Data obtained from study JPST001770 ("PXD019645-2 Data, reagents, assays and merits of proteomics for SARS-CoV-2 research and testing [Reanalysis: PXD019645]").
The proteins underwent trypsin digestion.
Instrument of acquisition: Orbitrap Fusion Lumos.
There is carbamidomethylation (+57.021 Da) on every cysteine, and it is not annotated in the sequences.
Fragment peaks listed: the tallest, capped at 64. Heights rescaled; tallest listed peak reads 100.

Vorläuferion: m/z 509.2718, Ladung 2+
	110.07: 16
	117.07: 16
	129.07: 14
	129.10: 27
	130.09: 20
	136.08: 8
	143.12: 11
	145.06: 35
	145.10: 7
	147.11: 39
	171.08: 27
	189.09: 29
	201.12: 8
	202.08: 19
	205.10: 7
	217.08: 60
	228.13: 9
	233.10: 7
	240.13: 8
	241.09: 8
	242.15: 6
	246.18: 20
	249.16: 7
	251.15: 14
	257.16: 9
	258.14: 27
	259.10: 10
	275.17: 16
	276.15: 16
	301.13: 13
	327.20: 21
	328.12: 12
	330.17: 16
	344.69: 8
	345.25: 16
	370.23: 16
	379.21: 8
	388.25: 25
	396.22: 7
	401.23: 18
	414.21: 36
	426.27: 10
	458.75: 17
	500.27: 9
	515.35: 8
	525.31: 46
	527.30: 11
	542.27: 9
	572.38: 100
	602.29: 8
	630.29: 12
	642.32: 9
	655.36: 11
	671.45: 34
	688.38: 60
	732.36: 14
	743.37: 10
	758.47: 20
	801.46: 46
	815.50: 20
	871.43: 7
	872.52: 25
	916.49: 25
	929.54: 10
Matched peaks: [(147.11, "y(1)"), (275.17, "y(2)"), (388.25, "y(3)"), (525.31, "y(4)"), (688.38, "y(5)"), (344.69, "y(5)++"), (801.46, "y(6)"), (401.23, "y(6)++"), (916.49, "y(7)"), (458.75, "y(7)++"), (217.08, "b(2)"), (330.17, "b(3)"), (630.29, "b(5)"), (743.37, "b(6)"), (871.43, "b(7)"), (129.10, "y(1)-H2O"), (130.09, "y(1)-NH3"), (257.16, "y(2)-H2O"), (258.14, "y(2)-NH3"), (189.09, "a(2)"), (602.29, "a(5)"), (242.15, "int(LQ)"), (251.15, "int(HL)"), (301.13, "int(YH)"), (379.21, "int(HLQ)"), (414.21, "int(LYH)"), (527.30, "int(LYHL)"), (542.27, "int(YHLQ)"), (110.07, "imm. H"), (136.08, "imm. Y")]
First choice: TDLYHLQK (confidence 0.99)
Modified residues: none
Mass error: -0.0 ppm
Intensity explained: 53%
Backbone bonds with an ion: 7 of 7
Observed mass: 1016.529 Da